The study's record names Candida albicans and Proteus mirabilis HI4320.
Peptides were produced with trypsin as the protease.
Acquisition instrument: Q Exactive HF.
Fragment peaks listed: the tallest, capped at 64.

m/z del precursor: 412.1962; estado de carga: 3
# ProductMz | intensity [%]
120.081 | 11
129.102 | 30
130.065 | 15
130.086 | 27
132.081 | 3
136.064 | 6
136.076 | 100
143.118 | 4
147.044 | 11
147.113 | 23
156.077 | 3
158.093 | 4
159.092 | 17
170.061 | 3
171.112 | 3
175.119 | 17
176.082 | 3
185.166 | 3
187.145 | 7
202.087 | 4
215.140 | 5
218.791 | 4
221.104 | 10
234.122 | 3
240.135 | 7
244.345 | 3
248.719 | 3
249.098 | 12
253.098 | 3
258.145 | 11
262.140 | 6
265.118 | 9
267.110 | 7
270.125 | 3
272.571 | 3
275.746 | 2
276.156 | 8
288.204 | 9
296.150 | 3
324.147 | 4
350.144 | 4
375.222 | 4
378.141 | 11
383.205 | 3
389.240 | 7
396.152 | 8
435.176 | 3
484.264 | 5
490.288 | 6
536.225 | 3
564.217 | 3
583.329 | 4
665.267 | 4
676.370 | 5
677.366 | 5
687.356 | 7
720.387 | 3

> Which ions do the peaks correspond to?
{"147.113": "y1", "276.156": "y2", "389.240": "y3", "490.288": "y4", "676.370": "y5", "129.102": "y1-H2O", "130.086": "y1-NH3", "258.145": "y2-H2O", "265.118": "a2", "187.145": "internal TL-CO", "215.140": "internal TL", "249.098": "internal EH-H2O", "267.110": "internal EH", "296.150": "internal HW-CO", "324.147": "internal HW", "378.141": "internal EEH-H2O", "396.152": "internal EEH", "136.076": "imm(Y)", "159.092": "imm(W)"}

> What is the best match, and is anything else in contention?
YEEHWTLEK - 99%

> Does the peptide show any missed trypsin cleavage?
Zero.

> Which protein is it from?
Phenylalanine--tRNA ligase beta subunit (pheT, B4ETL1, Proteus mirabilis), residues 601 to 609.

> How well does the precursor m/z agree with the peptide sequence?
Calculated m/z 412.1961 implies an error of +0.1 ppm.

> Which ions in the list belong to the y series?
y1, y2, y3, y4 and y5.